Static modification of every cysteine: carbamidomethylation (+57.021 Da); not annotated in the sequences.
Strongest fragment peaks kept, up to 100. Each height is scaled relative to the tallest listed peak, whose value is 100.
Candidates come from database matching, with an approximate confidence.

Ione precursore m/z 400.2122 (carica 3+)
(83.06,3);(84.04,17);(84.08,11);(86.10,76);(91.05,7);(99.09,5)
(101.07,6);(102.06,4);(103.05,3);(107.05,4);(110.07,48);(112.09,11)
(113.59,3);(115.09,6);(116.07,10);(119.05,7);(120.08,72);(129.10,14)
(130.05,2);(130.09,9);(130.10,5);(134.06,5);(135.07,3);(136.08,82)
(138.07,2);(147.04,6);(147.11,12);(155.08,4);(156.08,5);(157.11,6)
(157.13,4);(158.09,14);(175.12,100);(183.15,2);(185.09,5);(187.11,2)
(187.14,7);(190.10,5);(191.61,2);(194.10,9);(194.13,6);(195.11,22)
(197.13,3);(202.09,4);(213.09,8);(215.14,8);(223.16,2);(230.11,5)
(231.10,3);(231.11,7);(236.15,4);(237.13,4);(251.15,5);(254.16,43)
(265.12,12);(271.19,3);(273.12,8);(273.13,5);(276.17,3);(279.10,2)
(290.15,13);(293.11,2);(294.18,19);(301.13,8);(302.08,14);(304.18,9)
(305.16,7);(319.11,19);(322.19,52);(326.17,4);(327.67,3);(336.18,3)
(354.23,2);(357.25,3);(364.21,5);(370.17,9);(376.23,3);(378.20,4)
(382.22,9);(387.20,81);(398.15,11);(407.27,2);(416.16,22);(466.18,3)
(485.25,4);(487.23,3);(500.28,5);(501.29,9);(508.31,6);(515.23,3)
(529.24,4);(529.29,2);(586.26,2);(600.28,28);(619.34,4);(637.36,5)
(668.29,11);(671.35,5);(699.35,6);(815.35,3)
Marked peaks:
175.12 → y1
290.15 → y2
387.20 → y3
194.10 → y3^2+
500.28 → y4
322.19 → b3
485.25 → b4
600.28 → b5
699.35 → b6
157.11 → y1-H2O
158.09 → y1-NH3
273.12 → y2-NH3
370.17 → y3-NH3
304.18 → b3-H2O
157.13 → a2
671.35 → a6
185.09 → PD-CO internal
213.09 → PD internal
223.16 → LH-CO internal
251.15 → LH internal
273.13 → HY-CO internal
279.10 → YD internal
301.13 → HY internal
326.17 → LPD internal
416.16 → HYD internal
515.23 → HYDV internal
529.24 → LHYD internal
86.10 → imm L/I
110.07 → imm H
112.09 → imm R-NH3
136.08 → imm Y
Best hit: ALHYDVLPDR - 99%
Modified residues: none; Chemical formula: C54H83N15O16; Mass error: +0.5 ppm; Cleavages seen: 7 of 9; Species: Staphylococcus aureus; Observed mass: 1197.615 Da; Cleavage: one end was not made by the enzyme

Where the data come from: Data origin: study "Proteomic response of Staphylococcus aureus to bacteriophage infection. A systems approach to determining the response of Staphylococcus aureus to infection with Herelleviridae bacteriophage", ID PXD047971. The sample derives from Staphylococcus aureus. Sample conditions: strain: SA191REV (sequence type 239); material: cells; medium: LB. Peptides were produced with trypsin as the protease. Note that the instrument was Q Exactive HF.